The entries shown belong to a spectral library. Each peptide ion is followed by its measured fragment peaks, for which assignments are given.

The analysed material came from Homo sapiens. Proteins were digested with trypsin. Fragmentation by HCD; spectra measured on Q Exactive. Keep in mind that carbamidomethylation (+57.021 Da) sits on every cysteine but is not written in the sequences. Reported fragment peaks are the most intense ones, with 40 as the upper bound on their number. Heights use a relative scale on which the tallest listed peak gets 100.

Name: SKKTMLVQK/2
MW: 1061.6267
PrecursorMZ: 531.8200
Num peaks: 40
84.0451 4 imm. Q-NH3
84.0813 37 imm. K-NH3
86.0970 5 imm. L/I
101.0711 5 imm. Q
101.1075 2 imm. K
110.0715 7
112.0873 2
124.0149 2
129.1022 100 y1-H2O
130.0861 10 y1-NH3
147.1125 13 y1
175.1193 4
183.1489 8
198.1231 4 b2-H2O
199.1074 3 b2-NH3
211.1438 3
212.1400 2
216.1339 12 b2
228.1340 4
233.0942 6
239.1499 3
240.1338 6
245.1307 2
253.0929 4
257.1606 8 y2-H2O
258.1442 13 y2-NH3
272.1711 22
275.1701 7 y2
346.1781 9 internal-TML
374.2395 6 y3
424.2574 2 y7^2
486.2378 4
487.3235 5 y4
516.2560 2
573.3438 3
618.3704 4 y5
689.4011 2 b6
702.3964 2
719.4145 11 y6
847.5137 7 y7
Chance of being right: 99%